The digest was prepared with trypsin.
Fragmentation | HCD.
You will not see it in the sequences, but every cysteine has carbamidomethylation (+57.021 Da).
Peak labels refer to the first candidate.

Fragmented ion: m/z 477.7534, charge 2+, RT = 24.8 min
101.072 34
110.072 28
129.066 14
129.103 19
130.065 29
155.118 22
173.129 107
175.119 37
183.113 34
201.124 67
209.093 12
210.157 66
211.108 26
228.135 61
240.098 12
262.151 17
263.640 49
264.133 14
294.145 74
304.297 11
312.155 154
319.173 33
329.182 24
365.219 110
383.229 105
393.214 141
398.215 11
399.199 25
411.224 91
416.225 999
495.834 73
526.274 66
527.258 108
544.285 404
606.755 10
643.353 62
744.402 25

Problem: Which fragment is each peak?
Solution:
* 101.072 = immonium Q
* 173.129 = internal VT-28
* 175.119 = y1
* 183.113 = a2
* 201.124 = internal VT
* 211.108 = b2
* 228.135 = internal VQ
* 262.151 = y2
* 263.640 = y5-18^2+
* 264.133 = y5-17^2+
* 294.145 = b3-18
* 312.155 = b3
* 319.173 = y3
* 329.182 = internal TVQ
* 383.229 = a4
* 393.214 = b4-18
* 398.215 = y4-18
* 399.199 = y4-17
* 411.224 = b4
* 416.225 = y4
* 526.274 = y5-18
* 527.258 = y5-17
* 544.285 = y5
* 643.353 = y6
* 744.402 = y7

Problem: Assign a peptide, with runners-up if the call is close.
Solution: [Gln->pyro-Glu]-QVTVQPGSR
Probability correct: 99%
Lower-ranked matches: none found

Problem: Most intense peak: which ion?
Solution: The m/z 416.225 peak is y4, meaning the last 4 residues (PGSR), charge 1+.

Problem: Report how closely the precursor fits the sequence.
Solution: The deviation from the calculated m/z of 477.7538 is -0.8 ppm.